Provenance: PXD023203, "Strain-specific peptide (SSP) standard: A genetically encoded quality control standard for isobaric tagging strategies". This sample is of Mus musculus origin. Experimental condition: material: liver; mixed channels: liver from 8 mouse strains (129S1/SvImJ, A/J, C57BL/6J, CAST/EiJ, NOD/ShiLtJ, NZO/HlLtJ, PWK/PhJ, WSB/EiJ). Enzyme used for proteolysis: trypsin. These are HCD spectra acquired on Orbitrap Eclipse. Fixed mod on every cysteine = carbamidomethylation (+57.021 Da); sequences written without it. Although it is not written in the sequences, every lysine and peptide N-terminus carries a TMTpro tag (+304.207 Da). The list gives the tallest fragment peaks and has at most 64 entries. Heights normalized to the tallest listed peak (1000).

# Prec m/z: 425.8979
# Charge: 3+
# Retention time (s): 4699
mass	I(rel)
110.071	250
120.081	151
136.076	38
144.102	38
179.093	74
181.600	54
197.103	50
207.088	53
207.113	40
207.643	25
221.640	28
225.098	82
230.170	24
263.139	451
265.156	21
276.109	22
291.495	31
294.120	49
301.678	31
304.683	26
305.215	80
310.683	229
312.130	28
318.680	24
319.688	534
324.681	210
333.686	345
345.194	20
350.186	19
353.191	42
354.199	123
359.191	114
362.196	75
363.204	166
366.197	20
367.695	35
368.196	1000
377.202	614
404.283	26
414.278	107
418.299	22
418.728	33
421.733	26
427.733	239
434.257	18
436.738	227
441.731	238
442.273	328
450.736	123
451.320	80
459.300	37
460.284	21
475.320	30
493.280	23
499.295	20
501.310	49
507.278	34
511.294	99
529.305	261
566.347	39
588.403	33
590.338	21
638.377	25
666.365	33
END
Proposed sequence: HSHSFLPF (highly likely, 90%)
Mods: only the fixed ones; Molecular formula: C55[13C]7H87N13[15N]2O14; Precursor mass error: -1.1 ppm; Cleavages seen: 6 of 7; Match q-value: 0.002; Neutral mass: 1274.672 Da; Cleavage: one end was not made by the enzyme; Order taken from the database: P7-F8
Explained peaks:
  368.196 b4-H2O++
  377.202 b4++
  263.139 y2
  333.686 b3++
  442.273 b1
  529.305 b2
  110.071 imm. H
  441.731 b5-H2O++
  324.681 b3-H2O++
  120.081 imm. F
  450.736 b5++
  414.278 a1
  511.294 b2-H2O
  225.098 int(SH)
  305.215 whole tag
  207.088 int(SH-H2O)
  197.103 int(SH-CO)
  501.310 a2
  294.120 int(SHS-H2O)
  507.278 b6++
  666.365 b3
  312.130 int(SHS)
  221.640 b1++
  265.156 b2++